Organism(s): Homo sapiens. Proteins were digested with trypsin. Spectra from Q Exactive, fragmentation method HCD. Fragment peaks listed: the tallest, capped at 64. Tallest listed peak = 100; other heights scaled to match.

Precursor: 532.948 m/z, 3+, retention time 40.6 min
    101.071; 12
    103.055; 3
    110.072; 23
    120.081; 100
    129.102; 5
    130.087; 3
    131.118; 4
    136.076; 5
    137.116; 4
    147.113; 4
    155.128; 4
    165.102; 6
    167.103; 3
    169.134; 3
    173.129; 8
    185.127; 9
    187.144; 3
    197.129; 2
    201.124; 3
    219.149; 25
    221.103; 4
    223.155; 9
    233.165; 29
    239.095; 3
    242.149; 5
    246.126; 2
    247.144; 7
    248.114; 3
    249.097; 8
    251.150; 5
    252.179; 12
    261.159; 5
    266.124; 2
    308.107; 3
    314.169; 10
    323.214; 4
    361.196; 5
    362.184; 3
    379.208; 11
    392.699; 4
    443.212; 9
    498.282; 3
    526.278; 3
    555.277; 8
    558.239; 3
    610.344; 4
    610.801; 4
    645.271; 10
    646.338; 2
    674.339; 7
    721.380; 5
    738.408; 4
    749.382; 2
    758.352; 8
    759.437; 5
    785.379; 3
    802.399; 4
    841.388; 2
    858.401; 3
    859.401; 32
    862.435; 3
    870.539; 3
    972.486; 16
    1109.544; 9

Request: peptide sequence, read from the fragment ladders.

The precursor m/z of 532.948 at charge 3+ translates to a neutral mass of 1595.822 Da.

y series, read from the C-terminus, beginning at water plus a proton (19.018):
y1 185.127: +166.109 = R(+10.01)
y2 314.169: +129.042 = E
y3 443.212: +129.043 = E
y4 558.239: +115.027 = D
y5 645.271: +87.032 = S
y6 758.352: +113.081 = L/I
y7 859.401: +101.049 = T
y8 972.486: +113.085 = L/I
y9 1109.544: +137.058 = H
The gap from the last y ion to the whole peptide (MH+) is 487.29, which corresponds to a stretch of undetermined residues

So far the sequence reads <gap 487.29>HLTLSDEER(+10), with masses in place of the unread parts. Read L as L or I.

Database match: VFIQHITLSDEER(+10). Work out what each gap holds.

- VFIQ: calculated 487.279, observed 487.29
Calculated mass 1595.818 Da; observed 1595.822 Da.

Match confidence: 99%
Assigned peaks: [(185.13, "y(1)"), (314.17, "y(2)"), (443.21, "y(3)"), (558.24, "y(4)"), (645.27, "y(5)"), (758.35, "y(6)"), (859.40, "y(7)"), (972.49, "y(8)"), (1109.54, "y(9)"), (555.28, "y(9)²⁺"), (749.38, "y(12)²⁺"), (247.14, "b(2)"), (841.39, "y(7)-H2O"), (219.15, "a(2)"), (173.13, "int LS-CO"), (201.12, "int LS"), (223.16, "int HI-CO"), (233.17, "int FI-CO"), (242.15, "int IQ"), (251.15, "int HI"), (261.16, "int FI"), (266.12, "int QH"), (379.21, "int IQH"), (526.28, "int FIQH"), (101.07, "imm Q"), (110.07, "imm H"), (120.08, "imm F")]